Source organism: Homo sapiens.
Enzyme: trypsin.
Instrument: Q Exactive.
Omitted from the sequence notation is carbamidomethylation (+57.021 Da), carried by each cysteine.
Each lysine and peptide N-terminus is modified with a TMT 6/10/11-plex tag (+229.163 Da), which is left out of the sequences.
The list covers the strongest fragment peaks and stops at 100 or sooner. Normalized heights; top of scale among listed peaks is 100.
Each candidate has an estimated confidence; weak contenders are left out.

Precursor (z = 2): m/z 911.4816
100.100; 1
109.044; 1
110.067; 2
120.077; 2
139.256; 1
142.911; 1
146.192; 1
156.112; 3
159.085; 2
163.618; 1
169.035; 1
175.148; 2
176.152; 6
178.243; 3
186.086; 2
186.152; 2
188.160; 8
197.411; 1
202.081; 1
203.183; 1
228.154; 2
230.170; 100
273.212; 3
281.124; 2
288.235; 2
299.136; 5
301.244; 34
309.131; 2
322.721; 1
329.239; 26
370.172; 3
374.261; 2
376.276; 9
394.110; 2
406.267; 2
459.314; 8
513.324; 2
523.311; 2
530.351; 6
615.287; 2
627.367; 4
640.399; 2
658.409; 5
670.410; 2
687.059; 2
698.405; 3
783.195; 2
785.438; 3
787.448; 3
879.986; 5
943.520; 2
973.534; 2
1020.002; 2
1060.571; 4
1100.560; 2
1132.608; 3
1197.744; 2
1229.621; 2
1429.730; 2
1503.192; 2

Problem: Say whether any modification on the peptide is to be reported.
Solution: Yes, the peptide bears oxidation on M11.

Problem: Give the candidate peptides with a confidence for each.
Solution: VPSNASWEQAM(ox)K (confidence 0.99)

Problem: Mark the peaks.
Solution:
  230.170 whole tag
  281.124 PSN-18 internal
  299.136 PSN internal
  301.244 a1
  329.239 b1
  370.172 PSNA internal
  376.276 y1
  459.314 y2-64
  513.324 b3
  523.311 y2
  530.351 y3-64
  627.367 b4
  658.409 y4-64
  670.410 a5
  698.405 b5
  785.438 b6
  787.448 y5-64
  973.534 y6-64
  1060.571 y7-64
  1100.560 b8
  1429.730 y11-64

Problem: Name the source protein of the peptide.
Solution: Pre-mRNA-processing factor 40 homolog A (PRPF40A, O75400), residues 409 to 420; number of other genes with the same peptide: 1.

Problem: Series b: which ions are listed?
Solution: b1, b3, b4, b5, b6 and b8.

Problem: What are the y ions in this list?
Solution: y1 and y2.